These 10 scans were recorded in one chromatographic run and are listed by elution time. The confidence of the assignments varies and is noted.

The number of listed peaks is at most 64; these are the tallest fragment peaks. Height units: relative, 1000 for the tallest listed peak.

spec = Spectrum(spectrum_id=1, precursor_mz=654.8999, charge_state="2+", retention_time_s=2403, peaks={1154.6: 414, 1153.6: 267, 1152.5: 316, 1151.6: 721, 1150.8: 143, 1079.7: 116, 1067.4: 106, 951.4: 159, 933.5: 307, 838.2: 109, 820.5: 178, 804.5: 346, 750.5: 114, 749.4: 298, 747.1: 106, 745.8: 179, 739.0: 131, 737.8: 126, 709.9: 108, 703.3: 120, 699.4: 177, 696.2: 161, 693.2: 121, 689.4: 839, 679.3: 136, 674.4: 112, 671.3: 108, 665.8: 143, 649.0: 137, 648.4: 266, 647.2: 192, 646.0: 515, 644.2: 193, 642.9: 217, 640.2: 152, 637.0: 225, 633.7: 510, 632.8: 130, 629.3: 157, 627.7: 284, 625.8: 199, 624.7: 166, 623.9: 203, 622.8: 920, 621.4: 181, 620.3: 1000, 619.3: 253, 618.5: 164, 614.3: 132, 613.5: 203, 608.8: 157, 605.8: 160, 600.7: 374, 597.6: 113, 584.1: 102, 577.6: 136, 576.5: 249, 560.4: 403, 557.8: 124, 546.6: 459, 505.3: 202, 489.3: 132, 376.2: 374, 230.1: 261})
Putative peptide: K(tmt)FDEALK(tmt)
Est. probability: 90%
Ion assignments: b3 620.3; y4 689.4; prec-H2O++ 646.0; y3 560.4; y1 376.2; y5 804.5; b6 933.5; b4 749.4; b2 505.3; b3 isotope 621.4; b5 820.5; y6 951.4; y2 489.3; b4 isotope 750.5

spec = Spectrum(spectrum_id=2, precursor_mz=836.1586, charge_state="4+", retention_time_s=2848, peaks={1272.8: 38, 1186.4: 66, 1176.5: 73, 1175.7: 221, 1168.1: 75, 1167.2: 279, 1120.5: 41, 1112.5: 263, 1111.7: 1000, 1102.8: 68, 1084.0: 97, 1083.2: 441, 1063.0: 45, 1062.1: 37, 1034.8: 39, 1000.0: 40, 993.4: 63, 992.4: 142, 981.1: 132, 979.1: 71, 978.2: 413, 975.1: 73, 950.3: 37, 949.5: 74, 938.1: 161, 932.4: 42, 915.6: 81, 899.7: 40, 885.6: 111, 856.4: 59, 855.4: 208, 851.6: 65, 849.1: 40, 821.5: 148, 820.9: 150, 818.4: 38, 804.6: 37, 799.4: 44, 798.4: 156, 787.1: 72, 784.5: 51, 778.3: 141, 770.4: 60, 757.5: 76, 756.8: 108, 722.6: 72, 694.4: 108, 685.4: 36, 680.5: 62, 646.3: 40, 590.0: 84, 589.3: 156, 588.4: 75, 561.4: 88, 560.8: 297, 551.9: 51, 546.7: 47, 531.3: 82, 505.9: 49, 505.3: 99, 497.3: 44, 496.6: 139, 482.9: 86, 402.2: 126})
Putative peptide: (tmt)-GDEGPIGHQGPIGQEGAP(ox)GRP(ox)GSP(ox)GLP(ox)GMP(ox)GR
Est. probability: 55%
Other candidates: (tmt)-GDEGPIGHQGPIGQEGAP(ox)GRP(ox)GSP(ox)GLP(ox)GM(ox)PGR 10%; (tmt)-GDEGPIGHQGPIGQEGAP(ox)GRP(ox)GSP(ox)GLPGM(ox)P(ox)GR 10%
Ion assignments (first sequence): y23++ 1111.7; y22++ 1083.2; y20++ 978.2; b9++ 560.8; y24++ 1175.7; b7 855.4; y29+++ 938.1; b10++ 589.3; b6 798.4; y17++ 820.9; b8 992.4; b8++ 496.6; y30+++ 981.1; b2 402.2; y18++ 885.6; b12++ 694.4; y15++ 756.8; b3 531.3; b17++ 915.6; b4 588.4; y19++ 949.5; b14++ 787.1; y12 1186.4; b15++ 851.6; b8 isotope 993.4; b7 isotope 856.4; b9 1120.5; y6 646.3; y26++ 1272.8; b5 685.4

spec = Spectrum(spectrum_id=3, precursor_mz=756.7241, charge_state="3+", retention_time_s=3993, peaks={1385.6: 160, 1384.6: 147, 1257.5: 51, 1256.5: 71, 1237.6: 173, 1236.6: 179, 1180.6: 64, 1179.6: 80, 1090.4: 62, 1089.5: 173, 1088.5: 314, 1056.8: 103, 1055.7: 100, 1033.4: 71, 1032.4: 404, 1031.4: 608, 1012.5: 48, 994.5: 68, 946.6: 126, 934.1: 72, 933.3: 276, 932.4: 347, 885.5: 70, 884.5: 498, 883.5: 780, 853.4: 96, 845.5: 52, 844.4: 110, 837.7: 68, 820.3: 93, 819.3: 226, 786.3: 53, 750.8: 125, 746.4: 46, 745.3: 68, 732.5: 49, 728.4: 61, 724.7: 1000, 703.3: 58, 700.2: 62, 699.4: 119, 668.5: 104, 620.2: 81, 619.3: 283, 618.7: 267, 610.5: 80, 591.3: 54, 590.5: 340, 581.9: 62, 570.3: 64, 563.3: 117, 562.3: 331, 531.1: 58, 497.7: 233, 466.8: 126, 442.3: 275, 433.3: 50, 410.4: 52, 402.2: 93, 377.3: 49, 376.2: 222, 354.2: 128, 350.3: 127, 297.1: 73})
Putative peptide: (tmt)-GDEC(cam)QLVGPAQPSHWK(tmt) with an M+1 precursor
Est. probability: 85%
Ion assignments: y11++ 724.7; y5 883.5; b7 1031.4; y5 isotope 884.5; b7 isotope 1032.4; b6 932.4; y8++ 590.5; y2 562.3; b8 1088.5; y5++ 442.3; y9++ 618.7; b5 819.3; y1 376.2; y9 1236.6; b8 isotope 1089.5; y9 isotope 1237.6; b11 isotope 1385.6; b11 1384.6; y3++ 350.3; b15++ 946.6; b6++ 466.8; y3 699.4; y2 isotope 563.3; b14-H2O++ 844.4; y10++ 668.5; b14++ 853.4; b5 isotope 820.3; b2 402.2; y8 1179.6; b10 1256.5; y6-NH3 994.5; y8 isotope 1180.6; y3 isotope 700.2; b3 531.1; y4 786.3; b10 isotope 1257.5; b12-H2O++ 732.5; y1 isotope 377.3

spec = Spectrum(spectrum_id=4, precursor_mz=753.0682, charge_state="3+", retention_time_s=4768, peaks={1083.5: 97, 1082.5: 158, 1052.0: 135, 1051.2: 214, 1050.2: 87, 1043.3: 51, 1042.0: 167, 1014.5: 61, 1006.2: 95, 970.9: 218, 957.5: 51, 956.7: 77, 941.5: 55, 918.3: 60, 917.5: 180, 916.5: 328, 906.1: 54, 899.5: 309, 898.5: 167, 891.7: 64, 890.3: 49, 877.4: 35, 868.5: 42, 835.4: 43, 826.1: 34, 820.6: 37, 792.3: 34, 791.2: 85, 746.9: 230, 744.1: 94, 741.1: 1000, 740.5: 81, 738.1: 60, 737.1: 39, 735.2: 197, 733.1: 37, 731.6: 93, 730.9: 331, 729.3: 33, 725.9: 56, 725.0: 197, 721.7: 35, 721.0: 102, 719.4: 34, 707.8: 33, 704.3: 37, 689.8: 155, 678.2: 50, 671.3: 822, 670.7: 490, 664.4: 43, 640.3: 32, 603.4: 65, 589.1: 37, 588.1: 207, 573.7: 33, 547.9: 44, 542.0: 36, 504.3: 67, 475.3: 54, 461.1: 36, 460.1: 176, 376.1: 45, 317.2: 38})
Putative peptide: (tmt)-DDFALVQRPGPGLSQEAAR with an M+1 precursor
Est. probability: 75%
Other candidates: (tmt)-DDFALVQRPGPGLSQ(deam)EAAR 10%
Ion assignments (first sequence): y17++ 899.5; prec-H2O+++ 746.9; b16++ 970.9; b8++ 588.1; b2 460.1; b18++ 1042.0; y11 1082.5; y11 isotope 1083.5; b17++ 1006.2; b5 791.2; y18++ 956.7; b15++ 906.1; b4 678.2; b2 isotope 461.1; y11++ 542.0; b5 isotope 792.3

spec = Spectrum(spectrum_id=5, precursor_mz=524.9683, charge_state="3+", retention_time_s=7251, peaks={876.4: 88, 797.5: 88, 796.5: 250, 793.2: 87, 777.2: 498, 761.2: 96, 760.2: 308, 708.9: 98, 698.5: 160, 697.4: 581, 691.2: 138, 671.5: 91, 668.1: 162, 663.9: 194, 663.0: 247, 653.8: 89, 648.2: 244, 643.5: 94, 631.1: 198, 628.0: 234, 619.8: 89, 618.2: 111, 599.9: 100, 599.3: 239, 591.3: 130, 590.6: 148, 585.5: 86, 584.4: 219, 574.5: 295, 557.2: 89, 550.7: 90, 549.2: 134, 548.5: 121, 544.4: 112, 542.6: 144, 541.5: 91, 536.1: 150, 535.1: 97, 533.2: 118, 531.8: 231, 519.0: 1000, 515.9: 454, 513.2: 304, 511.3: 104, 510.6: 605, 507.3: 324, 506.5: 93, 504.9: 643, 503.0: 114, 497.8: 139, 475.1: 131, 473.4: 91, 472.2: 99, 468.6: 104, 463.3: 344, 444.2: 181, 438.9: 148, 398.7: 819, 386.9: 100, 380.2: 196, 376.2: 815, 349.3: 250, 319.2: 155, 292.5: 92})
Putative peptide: (tmt)-LLQLVEDR(cit)GSGR
Est. probability: 90%
Ion assignments: prec-H2O+++ 519.0; y4 376.2; b4 697.4; y7 777.2; b6++ 463.3; b5 796.5; y6 648.2; b8++ 599.3; b9++ 628.0; b3 584.4; b4 isotope 698.5; y3 319.2; y8++ 438.9; y5 533.2; b10++ 671.5; y8 876.4; b5 isotope 797.5; b3 isotope 585.5

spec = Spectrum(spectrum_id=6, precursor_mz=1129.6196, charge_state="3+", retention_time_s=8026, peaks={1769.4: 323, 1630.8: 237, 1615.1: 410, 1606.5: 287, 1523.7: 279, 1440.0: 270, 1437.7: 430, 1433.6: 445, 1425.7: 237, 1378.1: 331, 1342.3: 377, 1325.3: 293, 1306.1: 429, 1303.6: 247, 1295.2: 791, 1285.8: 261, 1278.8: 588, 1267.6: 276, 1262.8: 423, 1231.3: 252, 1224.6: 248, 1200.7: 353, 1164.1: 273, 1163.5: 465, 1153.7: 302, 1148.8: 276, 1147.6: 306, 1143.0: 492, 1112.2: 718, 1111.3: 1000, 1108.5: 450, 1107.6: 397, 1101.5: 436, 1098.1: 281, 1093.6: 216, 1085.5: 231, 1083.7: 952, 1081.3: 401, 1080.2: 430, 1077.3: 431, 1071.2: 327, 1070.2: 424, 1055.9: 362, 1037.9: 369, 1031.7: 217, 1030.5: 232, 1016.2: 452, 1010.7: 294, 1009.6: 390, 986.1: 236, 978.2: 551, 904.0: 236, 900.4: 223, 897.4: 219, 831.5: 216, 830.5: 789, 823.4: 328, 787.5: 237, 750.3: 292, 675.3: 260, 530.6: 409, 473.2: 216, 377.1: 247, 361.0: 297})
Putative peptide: (tmt)-ERIPEAPAGPPSDFGLFLSDDDPK(tmt)K(tmt) with an M+1 precursor
Est. probability: 55%
Ion assignments: y3 830.5; b22++ 1278.8; y13++ 978.2; b20++ 1163.5; y15++ 1070.2; y7 1262.8; y17++ 1147.6; y19++ 1231.3; a6 897.4; y4++ 473.2; y3 isotope 831.5; b8 1093.6

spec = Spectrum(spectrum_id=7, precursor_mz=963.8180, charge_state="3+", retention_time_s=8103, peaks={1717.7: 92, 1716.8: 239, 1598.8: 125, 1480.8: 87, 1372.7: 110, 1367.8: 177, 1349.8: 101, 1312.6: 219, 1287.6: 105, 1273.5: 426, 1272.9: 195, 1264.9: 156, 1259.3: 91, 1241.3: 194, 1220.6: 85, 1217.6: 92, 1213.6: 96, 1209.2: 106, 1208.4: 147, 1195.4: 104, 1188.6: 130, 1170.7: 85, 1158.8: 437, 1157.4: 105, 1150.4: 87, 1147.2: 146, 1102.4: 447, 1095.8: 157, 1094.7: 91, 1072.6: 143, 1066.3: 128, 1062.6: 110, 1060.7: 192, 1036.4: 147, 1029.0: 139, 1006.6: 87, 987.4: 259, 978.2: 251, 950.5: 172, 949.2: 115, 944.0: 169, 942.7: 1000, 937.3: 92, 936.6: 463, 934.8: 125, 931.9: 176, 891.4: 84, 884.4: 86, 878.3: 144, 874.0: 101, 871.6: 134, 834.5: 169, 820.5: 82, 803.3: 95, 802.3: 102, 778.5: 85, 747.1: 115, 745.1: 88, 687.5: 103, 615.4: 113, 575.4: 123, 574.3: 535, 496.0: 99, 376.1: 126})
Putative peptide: (tmt)-N(deam)GLPYFSYDLGSGDTHTM(ox)IPTK(tmt)
Est. probability: 65%
Ion assignments: y3 574.3; b18++ 1102.4; b19++ 1158.8; y21++ 1273.5; b16++ 978.2; b14 1716.8; y5 834.5; y7 1072.6; b17++ 1029.0; y1 376.1; y3 isotope 575.4; a10 1372.7; b9 1287.6; y4 687.5; y13++ 802.3

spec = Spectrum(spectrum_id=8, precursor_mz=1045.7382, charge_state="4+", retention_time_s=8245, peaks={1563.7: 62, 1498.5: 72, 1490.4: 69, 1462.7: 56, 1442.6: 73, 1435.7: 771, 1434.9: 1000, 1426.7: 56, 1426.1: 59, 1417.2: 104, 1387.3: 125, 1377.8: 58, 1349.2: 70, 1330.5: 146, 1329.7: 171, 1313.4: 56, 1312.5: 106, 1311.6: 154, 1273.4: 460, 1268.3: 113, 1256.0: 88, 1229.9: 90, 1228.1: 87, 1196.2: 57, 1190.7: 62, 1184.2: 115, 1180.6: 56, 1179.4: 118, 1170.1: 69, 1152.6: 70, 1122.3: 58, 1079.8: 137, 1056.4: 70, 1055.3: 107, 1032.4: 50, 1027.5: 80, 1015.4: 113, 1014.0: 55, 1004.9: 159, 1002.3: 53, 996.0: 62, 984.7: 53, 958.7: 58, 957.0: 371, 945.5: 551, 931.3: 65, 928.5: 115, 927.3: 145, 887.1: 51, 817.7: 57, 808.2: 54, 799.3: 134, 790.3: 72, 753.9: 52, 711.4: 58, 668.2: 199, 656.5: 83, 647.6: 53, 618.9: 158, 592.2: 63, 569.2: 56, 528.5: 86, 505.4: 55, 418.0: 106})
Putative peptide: (tmt)-GSMYMQQQQPLLSTQDFNMAADIDPQNADVYHHR with an M+1 precursor
Est. probability: 80%
Other candidates: (tmt)-GSMYMQQQQPLLSTQDFN(deam)MAADIDPQNADVYHHR 5%
Ion assignments (first sequence): y25++ 1434.9; y22++ 1273.4; y25+++ 957.0; b4 668.2; y23++ 1329.7; y10++ 618.9; b9 1311.6; b6 927.3; b5 799.3; y20++ 1179.4; b7 1055.3; b9 isotope 1312.5; b19++ or y21++ 1229.9; b20-H2O++ 1256.0; y17+++ or b9++ 656.5; y13++ 790.3; b22-H2O++ 1349.2; b7 isotope 1056.4; y20-H2O++ 1170.1; y5 711.4; y9-NH3 1122.3; b3 505.4

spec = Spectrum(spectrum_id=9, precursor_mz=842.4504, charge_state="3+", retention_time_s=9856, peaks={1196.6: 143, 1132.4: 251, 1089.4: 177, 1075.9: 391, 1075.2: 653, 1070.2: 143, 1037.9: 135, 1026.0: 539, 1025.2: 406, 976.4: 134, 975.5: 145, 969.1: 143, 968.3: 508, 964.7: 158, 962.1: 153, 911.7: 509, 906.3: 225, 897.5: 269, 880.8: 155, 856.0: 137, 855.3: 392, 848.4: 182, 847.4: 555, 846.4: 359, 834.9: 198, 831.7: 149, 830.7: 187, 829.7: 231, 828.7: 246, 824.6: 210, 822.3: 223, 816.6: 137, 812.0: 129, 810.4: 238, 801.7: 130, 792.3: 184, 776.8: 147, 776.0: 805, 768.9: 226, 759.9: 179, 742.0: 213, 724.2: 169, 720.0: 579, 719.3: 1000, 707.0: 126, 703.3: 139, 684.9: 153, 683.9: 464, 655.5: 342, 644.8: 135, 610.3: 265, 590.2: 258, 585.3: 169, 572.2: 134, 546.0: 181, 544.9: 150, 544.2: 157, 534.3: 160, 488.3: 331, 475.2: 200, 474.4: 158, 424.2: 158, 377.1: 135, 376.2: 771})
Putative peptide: (tmt)-DVM(ox)QQQLAEYQELLDVK(tmt) with an M+1 precursor
Est. probability: 85%
Ion assignments: b4 or y10++ 719.3; y1 376.2; b16++ 1075.2; b5 847.4; b13++ 911.7; b14++ 968.3; b12++ 855.3; y3 590.2; y2 475.2; b5 isotope 848.4; b6 975.5; y4 703.3; y5 816.6; y1 isotope 377.1; b9++ 644.8

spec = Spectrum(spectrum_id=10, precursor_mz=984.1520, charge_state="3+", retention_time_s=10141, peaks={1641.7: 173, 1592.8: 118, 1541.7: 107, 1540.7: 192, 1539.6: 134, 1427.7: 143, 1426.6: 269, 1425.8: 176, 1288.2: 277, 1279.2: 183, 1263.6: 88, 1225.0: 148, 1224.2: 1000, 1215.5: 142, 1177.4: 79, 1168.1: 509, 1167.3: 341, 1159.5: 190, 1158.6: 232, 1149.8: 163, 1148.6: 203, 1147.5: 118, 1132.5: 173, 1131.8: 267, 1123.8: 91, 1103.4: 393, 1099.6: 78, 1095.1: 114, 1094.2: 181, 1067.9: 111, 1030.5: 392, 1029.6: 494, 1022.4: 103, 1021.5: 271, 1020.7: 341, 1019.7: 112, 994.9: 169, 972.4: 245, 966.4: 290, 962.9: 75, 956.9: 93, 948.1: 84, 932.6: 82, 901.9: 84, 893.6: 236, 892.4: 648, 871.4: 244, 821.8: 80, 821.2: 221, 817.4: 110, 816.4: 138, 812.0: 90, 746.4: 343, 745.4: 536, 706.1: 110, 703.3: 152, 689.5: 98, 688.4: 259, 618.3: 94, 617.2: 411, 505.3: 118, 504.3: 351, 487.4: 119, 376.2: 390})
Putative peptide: unknown

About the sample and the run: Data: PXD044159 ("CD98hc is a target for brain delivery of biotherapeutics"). organism=Homo sapiens. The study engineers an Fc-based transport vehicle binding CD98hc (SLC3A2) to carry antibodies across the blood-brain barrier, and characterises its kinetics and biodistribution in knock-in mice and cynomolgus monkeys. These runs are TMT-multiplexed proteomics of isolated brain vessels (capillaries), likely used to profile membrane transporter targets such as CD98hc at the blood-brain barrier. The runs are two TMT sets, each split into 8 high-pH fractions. Proteins were cut into peptides with trypsin. Fragmentation by CID; spectra measured on Orbitrap Fusion. Fragments were measured at unit resolution, so match them within 0.5 m/z.